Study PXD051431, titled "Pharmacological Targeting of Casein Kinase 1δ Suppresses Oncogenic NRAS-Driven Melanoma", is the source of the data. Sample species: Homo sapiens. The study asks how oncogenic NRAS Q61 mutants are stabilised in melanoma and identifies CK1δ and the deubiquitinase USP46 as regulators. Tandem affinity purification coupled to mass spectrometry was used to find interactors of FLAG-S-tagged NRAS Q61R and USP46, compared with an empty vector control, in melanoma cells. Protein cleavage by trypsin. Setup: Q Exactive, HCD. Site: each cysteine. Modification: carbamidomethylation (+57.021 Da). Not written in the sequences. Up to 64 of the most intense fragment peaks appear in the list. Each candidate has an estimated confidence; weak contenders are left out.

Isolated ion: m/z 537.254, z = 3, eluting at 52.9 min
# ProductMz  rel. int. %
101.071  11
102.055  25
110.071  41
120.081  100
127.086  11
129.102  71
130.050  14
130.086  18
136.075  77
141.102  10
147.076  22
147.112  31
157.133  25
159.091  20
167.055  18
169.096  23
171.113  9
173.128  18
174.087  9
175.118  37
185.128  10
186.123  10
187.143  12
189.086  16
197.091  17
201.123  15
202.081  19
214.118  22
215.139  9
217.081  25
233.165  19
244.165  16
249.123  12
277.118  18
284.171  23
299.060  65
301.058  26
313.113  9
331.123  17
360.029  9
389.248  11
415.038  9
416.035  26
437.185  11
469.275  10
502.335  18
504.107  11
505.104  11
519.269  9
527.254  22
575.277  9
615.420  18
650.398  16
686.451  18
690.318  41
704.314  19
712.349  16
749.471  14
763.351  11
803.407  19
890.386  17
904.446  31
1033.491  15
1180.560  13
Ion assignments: [(147.112, "y1+"), (284.171, "y2+"), (527.254, "y4+"), (690.318, "y5+"), (803.407, "y6+"), (904.446, "y7+"), (1033.491, "y8+"), (1180.560, "y9+"), (214.118, "b2+"), (129.102, "y1-H2O+"), (130.086, "y1-NH3+"), (197.091, "b2-NH3+"), (186.123, "a2+"), (313.113, "internal NSE-H2O"), (331.123, "internal NSE"), (102.055, "imm(E)"), (110.071, "imm(H)"), (120.081, "imm(F)"), (136.075, "imm(Y)")]
Possible peptides: {"VNSEFETLYNEHK": "99%"}
Elemental formula: C71H104N18O25; Monoisotopic mass: 1608.7420 Da; Cleavages seen: 9 of 12; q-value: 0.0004; Source protein: Dual specificity protein kinase CLK3 (CLK3, P49761); Residues: 292-304; Protein's organism: Homo sapiens; Observed mass: 1608.740 Da; Stretches of unproven order: V1-N2, S3-E4, N10-E11